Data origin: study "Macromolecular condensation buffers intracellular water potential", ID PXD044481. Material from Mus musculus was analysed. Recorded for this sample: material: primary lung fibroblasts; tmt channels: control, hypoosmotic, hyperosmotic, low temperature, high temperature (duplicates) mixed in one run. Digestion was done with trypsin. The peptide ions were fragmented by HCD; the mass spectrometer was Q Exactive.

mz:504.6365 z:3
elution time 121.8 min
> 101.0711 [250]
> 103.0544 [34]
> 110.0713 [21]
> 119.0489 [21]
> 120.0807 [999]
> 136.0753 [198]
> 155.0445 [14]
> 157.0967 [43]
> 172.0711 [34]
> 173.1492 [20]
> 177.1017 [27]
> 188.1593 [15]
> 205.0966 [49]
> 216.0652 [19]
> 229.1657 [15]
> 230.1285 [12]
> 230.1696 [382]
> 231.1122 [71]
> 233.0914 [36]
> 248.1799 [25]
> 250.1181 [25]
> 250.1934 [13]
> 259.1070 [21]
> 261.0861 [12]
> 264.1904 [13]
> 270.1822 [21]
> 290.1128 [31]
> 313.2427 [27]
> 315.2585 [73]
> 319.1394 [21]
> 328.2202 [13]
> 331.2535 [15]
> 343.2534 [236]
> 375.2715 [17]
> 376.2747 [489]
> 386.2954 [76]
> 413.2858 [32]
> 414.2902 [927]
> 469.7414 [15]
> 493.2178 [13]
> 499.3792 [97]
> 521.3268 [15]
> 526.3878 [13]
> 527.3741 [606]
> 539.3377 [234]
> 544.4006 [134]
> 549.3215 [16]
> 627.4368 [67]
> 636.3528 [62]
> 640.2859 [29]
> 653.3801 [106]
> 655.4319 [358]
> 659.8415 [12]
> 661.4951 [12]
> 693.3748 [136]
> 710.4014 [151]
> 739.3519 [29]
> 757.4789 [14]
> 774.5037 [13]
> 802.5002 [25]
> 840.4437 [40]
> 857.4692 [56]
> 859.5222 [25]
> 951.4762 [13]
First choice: [+229.1629]-LAIQFGNYK[+229.1629]
Chance of being right: 99%
Mods: a TMT 6/10/11-plex tag on the N-terminus and a TMT 6/10/11-plex tag on K9
Formula: C66[13C]8H116N14[15N]2O17
Share of listed intensity explained: 87%
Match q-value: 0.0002
Neutral mass: 1510.888 Da
Identified fragments:
120.0807: imm. F
414.2902: b(2)
527.3741: b(3)
376.2747: y(1)
230.1696: intact tag
655.4319: b(4)
101.0711: imm. Q
343.2534: b(1)
539.3377: y(2)
136.0753: imm. Y
710.4014: y(4)
693.3748: y(4)-NH3
653.3801: y(3)
499.3792: a(3)
386.2954: a(2)
315.2585: a(1)
627.4368: a(4)
636.3528: y(3)-NH3
857.4692: y(5)
205.0966: int FG
840.4437: y(5)-NH3
172.0711: int GN
177.1017: int FG-CO
859.5222: b(6)
802.5002: b(5)
319.1394: int FGN
521.3268: y(2)-H2O
774.5037: a(5)